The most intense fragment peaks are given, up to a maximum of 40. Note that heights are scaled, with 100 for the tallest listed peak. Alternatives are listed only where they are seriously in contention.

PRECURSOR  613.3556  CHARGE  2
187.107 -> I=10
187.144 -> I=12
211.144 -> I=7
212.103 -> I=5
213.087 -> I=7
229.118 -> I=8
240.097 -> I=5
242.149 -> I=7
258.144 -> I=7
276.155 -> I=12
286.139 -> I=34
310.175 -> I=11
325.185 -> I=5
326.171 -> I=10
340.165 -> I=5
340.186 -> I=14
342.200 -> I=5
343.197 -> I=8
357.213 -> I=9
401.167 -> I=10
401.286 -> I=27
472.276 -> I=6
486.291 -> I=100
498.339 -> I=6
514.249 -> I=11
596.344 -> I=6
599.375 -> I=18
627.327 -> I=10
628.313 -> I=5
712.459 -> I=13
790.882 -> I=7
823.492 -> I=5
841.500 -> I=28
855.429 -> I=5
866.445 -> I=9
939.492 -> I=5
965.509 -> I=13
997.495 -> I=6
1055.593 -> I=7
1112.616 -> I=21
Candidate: IGDVELIPLEK [99%]
Modifications: none
Bond coverage: 8 of 10
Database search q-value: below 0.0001
From protein: magnesium chelatase (bchH-1, Q8KB39)
Labelled peaks:
ion	m/z
int(IP)	211.144
int(VE)	229.118
a3	258.144
y2	276.155
b3	286.139
int(PLE)	340.186
int(VEL)	342.200
int(GDVE)	401.167
y4	486.291
b5	514.249
y5	599.375
b6	627.327
y6	712.459
y7-18	823.492
y7	841.500
y9	1055.593
y10	1112.616

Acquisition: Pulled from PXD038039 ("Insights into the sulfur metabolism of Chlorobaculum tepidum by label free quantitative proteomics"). In terms of species, the sample is from Chlorobaculum tepidum TLS. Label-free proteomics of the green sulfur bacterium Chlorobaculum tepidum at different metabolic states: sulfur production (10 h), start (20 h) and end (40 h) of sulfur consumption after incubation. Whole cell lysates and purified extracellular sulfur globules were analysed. Sample details: material: whole cell lysate; time: 40 hours post incubation. Protein digestion was performed with trypsin. Peptide fragmentation: HCD.